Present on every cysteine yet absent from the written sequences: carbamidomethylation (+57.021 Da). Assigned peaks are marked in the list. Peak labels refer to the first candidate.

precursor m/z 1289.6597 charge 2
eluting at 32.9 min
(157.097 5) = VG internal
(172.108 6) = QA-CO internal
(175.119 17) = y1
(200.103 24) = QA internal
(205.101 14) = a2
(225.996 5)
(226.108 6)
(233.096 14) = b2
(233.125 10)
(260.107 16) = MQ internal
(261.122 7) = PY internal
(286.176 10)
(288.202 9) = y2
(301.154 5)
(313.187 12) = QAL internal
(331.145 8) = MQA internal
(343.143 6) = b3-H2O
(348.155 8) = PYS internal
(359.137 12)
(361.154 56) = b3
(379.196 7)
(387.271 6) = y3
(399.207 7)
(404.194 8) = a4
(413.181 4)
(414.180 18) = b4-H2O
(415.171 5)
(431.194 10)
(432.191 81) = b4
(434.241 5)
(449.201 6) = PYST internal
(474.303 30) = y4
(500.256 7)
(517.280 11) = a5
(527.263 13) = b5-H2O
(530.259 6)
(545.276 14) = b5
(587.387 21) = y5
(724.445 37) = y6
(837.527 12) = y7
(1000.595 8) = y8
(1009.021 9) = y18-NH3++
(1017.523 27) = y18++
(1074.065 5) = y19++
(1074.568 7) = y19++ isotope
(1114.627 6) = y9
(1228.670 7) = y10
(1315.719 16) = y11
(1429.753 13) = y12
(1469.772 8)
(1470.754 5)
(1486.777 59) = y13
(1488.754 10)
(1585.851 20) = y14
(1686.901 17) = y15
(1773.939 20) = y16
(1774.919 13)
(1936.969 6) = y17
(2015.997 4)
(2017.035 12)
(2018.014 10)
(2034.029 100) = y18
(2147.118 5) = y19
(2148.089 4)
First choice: TMQALPYSTVGNSNNYLHLSVLR, probability 99%
Formula: C113H180N32O35S
Calculated monoisotopic mass: 2577.3010 Da
Matched intensity: 83%
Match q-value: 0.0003
Species: Homo sapiens

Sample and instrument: Species: Homo sapiens. Proteolysis was carried out with trypsin. Instrument: Q Exactive HF (fragmentation by HCD).